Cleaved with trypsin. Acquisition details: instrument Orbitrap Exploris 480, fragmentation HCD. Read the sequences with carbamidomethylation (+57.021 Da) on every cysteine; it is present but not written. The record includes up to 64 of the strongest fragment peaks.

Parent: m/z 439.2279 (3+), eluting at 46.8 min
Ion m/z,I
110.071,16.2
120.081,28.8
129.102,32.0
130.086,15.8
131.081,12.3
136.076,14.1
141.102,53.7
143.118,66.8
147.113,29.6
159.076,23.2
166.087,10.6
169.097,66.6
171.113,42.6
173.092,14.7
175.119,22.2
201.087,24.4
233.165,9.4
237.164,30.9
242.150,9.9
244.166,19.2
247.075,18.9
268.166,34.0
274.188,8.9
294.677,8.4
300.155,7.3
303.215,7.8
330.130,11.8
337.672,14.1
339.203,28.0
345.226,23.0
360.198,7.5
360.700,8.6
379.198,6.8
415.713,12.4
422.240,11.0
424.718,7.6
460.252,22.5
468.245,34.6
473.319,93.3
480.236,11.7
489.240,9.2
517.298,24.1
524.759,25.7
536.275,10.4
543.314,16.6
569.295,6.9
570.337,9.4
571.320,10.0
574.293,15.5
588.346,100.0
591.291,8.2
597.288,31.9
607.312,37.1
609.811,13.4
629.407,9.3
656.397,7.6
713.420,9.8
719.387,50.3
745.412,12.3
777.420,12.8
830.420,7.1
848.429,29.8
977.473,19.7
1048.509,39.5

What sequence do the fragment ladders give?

At charge 3+, a precursor m/z of 439.2279 gives a neutral mass of 1314.662 Da.

y-ion series, C-terminus onward, starting at 19.018 (water plus a proton):
y1 147.113: +128.095 = K
y2 303.215: +156.102 = R
y4 473.319: +170.104 = perhaps A + V, or G + L/I (order unknown)
y5 588.346: +115.027 = D
y6 719.387: +131.041 = M
y7 848.429: +129.042 = E
y8 977.473: +129.044 = E
y9 1048.509: +71.036 = A
The gap from the last y ion to the whole peptide (MH+) is 267.16, which corresponds to residues left unassigned

b-ion series, N-terminus onward, starting at 1.007 (a proton):
b2 169.097: +168.090 = perhaps A + P (order unknown)
b3 268.166: +99.069 = V
b4 339.203: +71.037 = A
b5 468.245: +129.042 = E
b6 597.288: +129.043 = E

From these steps alone: [168.090]VAEEMD[170.104]RK.

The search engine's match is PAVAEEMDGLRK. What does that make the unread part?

Gap 168.090 -> PA (168.090)
Gap 170.104 -> GL (170.106)
Calculated mass 1314.660 Da; observed 1314.662 Da.

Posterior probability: 99%
Peak assignments: 129.102 y1-H2O | 130.086 y1-NH3 | 141.102 a2 | 143.118 internal AV-CO | 147.113 y1 | 169.097 b2 | 171.113 internal AV | 173.092 internal AE-CO | 201.087 internal AE | 237.164 y4(2+) | 242.150 internal AVA | 247.075 internal MD | 268.166 b3 | 294.677 y5(2+) | 300.155 internal VAE | 303.215 y2 | 330.130 internal AEE | 339.203 b4 | 360.198 y6(2+) | 415.713 y7-H2O(2+) | 424.718 y7(2+) | 468.245 b5 | 473.319 y4 | 480.236 y8-H2O(2+) | 489.240 y8(2+) | 524.759 y9(2+) | 569.295 a6 | 570.337 y5-H2O | 571.320 y5-NH3 | 574.293 y10(2+) | 588.346 y5 | 597.288 b6 | 609.811 y11(2+) | 719.387 y6 | 830.420 y7-H2O | 848.429 y7 | 977.473 y8 | 1048.509 y9